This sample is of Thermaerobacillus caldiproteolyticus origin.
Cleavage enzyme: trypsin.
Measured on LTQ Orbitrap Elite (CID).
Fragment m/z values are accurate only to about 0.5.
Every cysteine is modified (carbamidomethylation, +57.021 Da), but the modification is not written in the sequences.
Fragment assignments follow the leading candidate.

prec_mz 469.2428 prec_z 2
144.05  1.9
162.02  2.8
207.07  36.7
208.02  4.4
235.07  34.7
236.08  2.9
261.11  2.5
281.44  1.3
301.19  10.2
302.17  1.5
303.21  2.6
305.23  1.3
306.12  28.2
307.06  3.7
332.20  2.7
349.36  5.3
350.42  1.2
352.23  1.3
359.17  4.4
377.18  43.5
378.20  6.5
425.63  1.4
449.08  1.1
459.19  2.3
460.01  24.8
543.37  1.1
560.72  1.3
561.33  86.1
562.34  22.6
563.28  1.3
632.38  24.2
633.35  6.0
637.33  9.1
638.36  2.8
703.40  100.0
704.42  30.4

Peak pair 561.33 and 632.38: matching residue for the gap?
The observed gap, 71.05, agrees with the residue mass of alanine (A), 71.04.

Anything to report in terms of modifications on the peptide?
Nope.

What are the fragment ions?
a2 207.07 | b2 235.07 | y3 301.19 | b3 306.12 | b4-H2O 359.17 | b4 377.18 | b4 M+1 378.20 | precursor-H2O²⁺ 460.01 | y5 561.33 | y5 M+1 562.34 | y6 632.38 | y6 M+1 633.35 | b6 637.33 | b6 M+1 638.36 | y7 703.40 | y7 M+1 704.42

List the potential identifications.
SFAAPYPGK - confident